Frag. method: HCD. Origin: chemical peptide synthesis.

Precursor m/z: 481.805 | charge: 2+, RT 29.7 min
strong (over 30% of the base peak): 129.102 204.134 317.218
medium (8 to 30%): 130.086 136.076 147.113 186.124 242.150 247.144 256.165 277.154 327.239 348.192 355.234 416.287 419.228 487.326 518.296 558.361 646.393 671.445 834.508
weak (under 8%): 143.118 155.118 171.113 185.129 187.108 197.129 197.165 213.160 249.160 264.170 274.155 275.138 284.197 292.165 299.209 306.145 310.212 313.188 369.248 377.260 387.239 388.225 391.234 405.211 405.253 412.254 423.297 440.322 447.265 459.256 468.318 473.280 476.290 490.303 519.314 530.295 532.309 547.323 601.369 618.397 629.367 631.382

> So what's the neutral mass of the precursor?
The m/z less the proton mass (1.00728), all multiplied by 2, is 961.595 Da.

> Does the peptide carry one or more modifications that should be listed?
No modification to report.

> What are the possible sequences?
KYLAAVLGK (confidence 99%)

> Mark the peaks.
129.102 y1-H2O, 130.086 y1-NH3, 136.076 immonium Y, 143.118 internal AV-CO, 147.113 y1, 171.113 internal AV, 185.129 internal LA, 186.124 y2-H2O, 187.108 y2-NH3, 204.134 y2, 213.160 internal VL, 242.150 internal AAV, 249.160 internal YL-CO, 256.165 internal LAA, 264.170 a2, 274.155 b2-H2O, 275.138 b2-NH3, 277.154 internal YL, 284.197 internal AVL, 292.165 b2, 299.209 y3-H2O, 317.218 y3, 348.192 internal YLA, 355.234 internal LAAV, 387.239 b3-H2O, 388.225 b3-NH3, 405.253 b3, 416.287 y4, 419.228 internal YLAA, 459.256 b4-NH3, 476.290 b4, 487.326 y5, 530.295 b5-NH3, 547.323 b5, 558.361 y6, 618.397 a6, 629.367 b6-NH3, 646.393 b6, 671.445 y7, 834.508 y8